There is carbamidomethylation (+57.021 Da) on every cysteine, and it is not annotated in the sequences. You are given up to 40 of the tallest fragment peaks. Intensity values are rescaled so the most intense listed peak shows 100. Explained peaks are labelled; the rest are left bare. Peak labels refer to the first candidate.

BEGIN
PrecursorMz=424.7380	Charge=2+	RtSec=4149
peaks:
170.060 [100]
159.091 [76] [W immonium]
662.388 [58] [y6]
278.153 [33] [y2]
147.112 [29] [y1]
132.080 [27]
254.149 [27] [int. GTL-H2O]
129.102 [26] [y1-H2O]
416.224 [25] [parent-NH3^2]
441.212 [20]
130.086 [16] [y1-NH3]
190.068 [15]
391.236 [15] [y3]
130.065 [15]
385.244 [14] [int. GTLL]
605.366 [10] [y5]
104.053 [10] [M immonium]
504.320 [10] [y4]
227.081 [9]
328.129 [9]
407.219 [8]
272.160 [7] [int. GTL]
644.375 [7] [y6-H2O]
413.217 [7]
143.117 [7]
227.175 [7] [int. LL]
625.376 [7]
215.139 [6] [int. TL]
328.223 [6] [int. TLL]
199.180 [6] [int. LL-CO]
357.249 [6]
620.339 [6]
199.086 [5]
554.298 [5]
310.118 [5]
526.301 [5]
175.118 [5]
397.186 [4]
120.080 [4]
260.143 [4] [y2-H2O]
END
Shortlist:
1) WGTLLMK (confident)
Mods: none
Formula: C40H65N9O9S
Matched intensity: 59%
Cleavages seen: 6 of 6
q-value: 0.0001
Stretches of unproven order: none

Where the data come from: Sample species: Homo sapiens. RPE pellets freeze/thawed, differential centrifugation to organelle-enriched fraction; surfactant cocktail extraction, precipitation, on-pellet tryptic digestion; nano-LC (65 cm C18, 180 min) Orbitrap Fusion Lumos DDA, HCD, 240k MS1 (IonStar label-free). Sample conditions: material: retinal pigment epithelium, organelle-enriched fraction; clinical group: early AMD (Minnesota Grading System stage 2). Proteolysis: trypsin. The data come from Orbitrap Fusion Lumos.